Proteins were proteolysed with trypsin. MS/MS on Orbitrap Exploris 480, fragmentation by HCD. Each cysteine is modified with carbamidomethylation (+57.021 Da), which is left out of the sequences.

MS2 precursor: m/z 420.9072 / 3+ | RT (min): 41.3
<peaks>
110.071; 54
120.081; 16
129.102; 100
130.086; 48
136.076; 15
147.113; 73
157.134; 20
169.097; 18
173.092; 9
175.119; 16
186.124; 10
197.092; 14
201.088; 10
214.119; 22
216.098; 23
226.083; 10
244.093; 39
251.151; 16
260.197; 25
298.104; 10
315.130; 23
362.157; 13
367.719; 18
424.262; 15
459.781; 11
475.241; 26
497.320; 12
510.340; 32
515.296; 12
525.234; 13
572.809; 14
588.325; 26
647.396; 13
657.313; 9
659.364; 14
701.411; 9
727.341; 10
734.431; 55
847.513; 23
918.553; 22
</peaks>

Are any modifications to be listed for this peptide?
Modifications to report: none.

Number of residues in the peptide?
11 amino acid residues.

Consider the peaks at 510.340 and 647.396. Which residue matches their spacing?
The spacing of 137.056 matches histidine (H), whose residue mass is 137.059.

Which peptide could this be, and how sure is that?
VNEAISHHLIK
Probability correct: 0.99

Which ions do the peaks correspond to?
129.10 is y1-H2O | 147.11 is y1 | 734.43 is y6 | 110.07 is imm H | 130.09 is y1-NH3 | 244.09 is NE internal | 510.34 is y4 | 475.24 is ISHH internal | 260.20 is y2 | 315.13 is NEA internal | 847.51 is y7 | 216.10 is NE-CO internal | 918.55 is y8 | 214.12 is b2 | 367.72 is y6++ | 251.15 is HL internal | 424.26 is y7++ | 197.09 is b2-NH3 | 572.81 is y10-NH3++ | 362.16 is SHH internal | 647.40 is y5 | 515.30 is y9-H2O++ | 459.78 is y8++ | 201.09 is EA internal | 226.08 is NE-H2O internal | 186.12 is a2 | 173.09 is EA-CO internal

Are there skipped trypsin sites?
None.

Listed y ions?
y1, y2, y4, y5, y6, y7 and y8.

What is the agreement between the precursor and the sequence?
The calculated value is m/z 420.9068, and the resulting error is +0.9 ppm.